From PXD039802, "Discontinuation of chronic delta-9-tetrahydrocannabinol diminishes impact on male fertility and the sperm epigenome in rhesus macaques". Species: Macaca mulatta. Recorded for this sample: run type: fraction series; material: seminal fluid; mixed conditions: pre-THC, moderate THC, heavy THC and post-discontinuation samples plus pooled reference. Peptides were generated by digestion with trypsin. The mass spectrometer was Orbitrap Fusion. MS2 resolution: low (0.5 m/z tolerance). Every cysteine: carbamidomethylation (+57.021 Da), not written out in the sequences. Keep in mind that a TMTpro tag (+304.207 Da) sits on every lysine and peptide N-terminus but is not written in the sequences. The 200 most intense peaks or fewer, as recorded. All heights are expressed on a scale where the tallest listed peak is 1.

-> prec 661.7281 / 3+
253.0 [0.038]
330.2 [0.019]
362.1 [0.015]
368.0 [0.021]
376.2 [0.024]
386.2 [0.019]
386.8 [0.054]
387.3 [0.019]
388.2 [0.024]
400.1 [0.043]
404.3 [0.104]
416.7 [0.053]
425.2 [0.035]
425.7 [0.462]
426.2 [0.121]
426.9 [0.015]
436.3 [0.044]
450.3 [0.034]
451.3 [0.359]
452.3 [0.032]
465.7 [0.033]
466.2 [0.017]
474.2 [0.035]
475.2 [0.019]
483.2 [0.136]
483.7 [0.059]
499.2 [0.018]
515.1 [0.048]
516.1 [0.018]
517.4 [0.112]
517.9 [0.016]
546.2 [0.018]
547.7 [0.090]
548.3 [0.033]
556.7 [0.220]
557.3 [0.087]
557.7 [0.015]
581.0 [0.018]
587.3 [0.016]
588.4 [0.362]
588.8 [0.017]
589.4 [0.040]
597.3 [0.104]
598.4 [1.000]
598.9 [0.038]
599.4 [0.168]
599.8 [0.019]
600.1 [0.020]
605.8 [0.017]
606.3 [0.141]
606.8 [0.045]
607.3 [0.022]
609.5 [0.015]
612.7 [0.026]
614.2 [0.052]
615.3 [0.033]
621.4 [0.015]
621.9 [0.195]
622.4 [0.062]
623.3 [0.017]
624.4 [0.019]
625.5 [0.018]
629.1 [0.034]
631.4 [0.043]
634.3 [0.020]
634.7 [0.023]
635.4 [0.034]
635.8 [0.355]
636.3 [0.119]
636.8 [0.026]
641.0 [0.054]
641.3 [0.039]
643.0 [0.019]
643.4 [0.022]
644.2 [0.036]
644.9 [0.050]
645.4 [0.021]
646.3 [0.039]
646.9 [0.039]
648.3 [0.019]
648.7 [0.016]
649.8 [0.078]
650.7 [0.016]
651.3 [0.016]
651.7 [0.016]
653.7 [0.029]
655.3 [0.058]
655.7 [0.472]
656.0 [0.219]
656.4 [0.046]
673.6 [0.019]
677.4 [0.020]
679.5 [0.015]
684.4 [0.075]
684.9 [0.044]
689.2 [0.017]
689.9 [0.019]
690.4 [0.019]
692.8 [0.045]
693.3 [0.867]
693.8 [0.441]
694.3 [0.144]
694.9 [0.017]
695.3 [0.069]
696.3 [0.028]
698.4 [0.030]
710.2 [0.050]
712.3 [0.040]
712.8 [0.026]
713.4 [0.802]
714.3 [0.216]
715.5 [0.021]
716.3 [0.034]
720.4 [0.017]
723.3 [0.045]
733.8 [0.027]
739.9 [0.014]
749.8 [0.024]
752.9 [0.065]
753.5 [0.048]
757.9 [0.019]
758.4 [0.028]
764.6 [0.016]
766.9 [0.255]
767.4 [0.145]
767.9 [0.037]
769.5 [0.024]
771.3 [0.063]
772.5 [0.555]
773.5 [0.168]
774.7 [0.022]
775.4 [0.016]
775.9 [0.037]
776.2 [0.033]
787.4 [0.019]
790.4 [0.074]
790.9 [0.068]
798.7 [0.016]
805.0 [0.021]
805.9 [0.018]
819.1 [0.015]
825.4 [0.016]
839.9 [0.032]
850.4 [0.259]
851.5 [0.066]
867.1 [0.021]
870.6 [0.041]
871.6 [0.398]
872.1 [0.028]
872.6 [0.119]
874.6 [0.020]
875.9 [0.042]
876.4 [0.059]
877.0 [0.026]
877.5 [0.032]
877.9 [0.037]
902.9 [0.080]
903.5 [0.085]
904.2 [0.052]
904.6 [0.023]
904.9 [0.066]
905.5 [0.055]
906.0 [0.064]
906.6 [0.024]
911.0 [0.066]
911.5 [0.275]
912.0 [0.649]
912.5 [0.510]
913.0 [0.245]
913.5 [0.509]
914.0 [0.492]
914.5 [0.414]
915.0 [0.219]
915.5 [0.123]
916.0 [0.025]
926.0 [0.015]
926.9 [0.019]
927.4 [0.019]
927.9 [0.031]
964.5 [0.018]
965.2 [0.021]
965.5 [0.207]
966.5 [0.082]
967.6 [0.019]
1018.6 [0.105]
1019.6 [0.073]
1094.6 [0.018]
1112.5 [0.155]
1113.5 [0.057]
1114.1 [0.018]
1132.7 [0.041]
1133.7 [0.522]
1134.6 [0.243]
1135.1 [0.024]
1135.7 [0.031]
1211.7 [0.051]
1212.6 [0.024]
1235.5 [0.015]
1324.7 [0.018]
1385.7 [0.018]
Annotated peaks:
598.4 y(2)
693.3 b(10)++
713.4 y(3)
772.5 b(5)
1133.7 b(8)
655.7 p-H2O+++
425.7 y(4)++
871.6 b(6)
588.4 b(3)
451.3 y(1)
635.8 b(9)++
850.4 y(4)
766.9 b(11)++
1134.6 b(8) isotope
556.7 y(6)++
714.3 y(3) isotope
965.5 y(5)
773.5 b(5) isotope
1112.5 y(6)
606.3 y(7)++
483.2 y(5)++
517.4 b(2)
1018.6 b(7)
404.3 b(1)
597.3 y(7)-H2O++
547.7 y(6)-H2O++
966.5 y(5) isotope
790.4 y(11)++
1019.6 b(7) isotope
851.5 y(4) isotope
1113.5 y(6) isotope
1211.7 y(7)
452.3 y(1) isotope
376.2 a(1)
1212.6 y(7) isotope
Likeliest peptide: VLAAIVFDHDFK
P(correct): 99%
Close rivals: nothing close
Mods: only the fixed ones; Elemental formula: C82[13C]14H149N17[15N]4O23; Monoisotopic mass: 1982.1486 Da; Matched intensity: 48%; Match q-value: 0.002; Organism: Macaca mulatta; Stretches of unproven order: A4-I5